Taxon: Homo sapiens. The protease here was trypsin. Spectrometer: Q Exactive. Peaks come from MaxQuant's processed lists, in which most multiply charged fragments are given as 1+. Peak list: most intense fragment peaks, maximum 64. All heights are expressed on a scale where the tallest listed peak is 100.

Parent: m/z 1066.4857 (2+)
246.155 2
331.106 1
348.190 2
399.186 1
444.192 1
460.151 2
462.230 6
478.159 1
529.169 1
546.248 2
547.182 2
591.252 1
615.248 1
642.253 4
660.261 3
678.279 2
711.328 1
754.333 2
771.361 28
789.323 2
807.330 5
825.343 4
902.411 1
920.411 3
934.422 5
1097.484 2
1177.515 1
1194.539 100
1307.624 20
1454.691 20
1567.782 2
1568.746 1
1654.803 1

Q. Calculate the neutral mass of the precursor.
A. That works out to 2130.957 Da: (m/z − 1.00728) × 2.

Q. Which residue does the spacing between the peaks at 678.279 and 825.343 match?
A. The spacing of 147.064 matches phenylalanine (F), whose residue mass is 147.068.

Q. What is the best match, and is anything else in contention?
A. SCASESLFLPYYPPDSEAR
Confidence in the match: confident

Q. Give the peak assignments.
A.
y2 246.155
b4-H2O 331.106
SLF internal 348.190
b5-H2O 460.151
y4 462.230
b5 478.159
b6-H2O 547.182
b7-H2O 660.261
b7 678.279
y7-NH3 754.333
y7 771.361
b8-H2O 807.330
b8 825.343
b9-H2O 920.411
y8 934.422
y9 1097.484
y10-NH3 1177.515
y10 1194.539
y11 1307.624
y12 1454.691
y13 1567.782
y14 1654.803

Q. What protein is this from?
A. Serine/threonine-protein kinase/endoribonuclease IRE2 (ERN2, Q76MJ5), residues 899 to 917.

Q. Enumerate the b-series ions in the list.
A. b5, b7 and b8.

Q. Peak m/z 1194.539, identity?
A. For m/z 1194.539, the assignment is y10: the last 10 residues (PYYPPDSEAR), charge 1+.